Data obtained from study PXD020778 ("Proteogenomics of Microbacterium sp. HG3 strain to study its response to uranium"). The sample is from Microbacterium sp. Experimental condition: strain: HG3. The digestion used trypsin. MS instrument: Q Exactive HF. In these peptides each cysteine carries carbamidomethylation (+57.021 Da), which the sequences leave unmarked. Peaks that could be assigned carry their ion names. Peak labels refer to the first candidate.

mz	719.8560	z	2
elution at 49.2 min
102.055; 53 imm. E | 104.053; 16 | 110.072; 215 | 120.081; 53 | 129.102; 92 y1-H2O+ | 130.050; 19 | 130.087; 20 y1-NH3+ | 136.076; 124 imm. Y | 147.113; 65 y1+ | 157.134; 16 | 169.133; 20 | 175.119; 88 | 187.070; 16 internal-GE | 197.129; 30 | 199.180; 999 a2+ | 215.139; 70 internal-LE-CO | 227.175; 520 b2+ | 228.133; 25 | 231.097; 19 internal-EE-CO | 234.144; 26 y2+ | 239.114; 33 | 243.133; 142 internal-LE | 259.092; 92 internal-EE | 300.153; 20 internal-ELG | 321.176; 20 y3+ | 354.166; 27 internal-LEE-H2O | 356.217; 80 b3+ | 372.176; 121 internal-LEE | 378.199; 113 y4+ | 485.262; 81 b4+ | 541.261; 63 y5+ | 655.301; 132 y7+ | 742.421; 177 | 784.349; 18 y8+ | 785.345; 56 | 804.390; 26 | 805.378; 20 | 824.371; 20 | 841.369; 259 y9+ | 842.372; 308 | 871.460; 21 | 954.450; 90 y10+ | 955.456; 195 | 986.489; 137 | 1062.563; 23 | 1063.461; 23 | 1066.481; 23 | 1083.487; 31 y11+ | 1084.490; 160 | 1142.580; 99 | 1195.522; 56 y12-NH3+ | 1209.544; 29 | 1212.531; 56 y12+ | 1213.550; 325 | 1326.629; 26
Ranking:
  ILEELGEGGYGSSK - 0.99
Elemental formula: C62H99N15O24
Calculated monoisotopic mass: 1437.6987 Da
Observed mass: 1437.697 Da
Order not shown by the fragments: none